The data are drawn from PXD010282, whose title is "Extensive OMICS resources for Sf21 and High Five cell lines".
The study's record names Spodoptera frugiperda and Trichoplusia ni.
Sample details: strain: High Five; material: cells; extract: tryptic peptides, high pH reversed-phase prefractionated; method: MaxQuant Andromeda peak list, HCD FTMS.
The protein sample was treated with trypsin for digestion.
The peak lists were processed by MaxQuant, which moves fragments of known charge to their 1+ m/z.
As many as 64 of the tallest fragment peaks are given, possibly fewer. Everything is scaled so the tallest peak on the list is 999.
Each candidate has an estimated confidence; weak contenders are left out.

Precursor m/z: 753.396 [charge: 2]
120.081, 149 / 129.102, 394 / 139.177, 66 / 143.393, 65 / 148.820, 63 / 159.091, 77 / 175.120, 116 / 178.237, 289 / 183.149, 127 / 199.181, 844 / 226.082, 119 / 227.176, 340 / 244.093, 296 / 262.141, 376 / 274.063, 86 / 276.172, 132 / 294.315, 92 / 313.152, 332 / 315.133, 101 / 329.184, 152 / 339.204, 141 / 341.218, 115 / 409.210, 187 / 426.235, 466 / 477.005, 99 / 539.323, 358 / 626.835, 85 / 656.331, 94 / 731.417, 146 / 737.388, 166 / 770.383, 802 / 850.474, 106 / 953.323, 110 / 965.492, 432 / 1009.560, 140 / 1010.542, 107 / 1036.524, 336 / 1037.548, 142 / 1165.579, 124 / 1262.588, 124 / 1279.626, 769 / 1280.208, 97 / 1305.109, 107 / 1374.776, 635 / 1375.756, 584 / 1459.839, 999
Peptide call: LLNEADITNIFKD - 99%
Modified residues: none; Intensity explained: 38%; Backbone bonds with an ion: 8 of 12
Peak identities:
mz,ion
120.08,F immonium
199.18,a2
227.18,b2
262.14,y2
315.13,NEA internal
329.18,ITN internal
341.22,b3
409.21,y3
656.33,b6
737.39,y6
850.47,y7
965.49,y8
1036.52,y9
1165.58,y10
1262.59,y11-NH3
1279.63,y11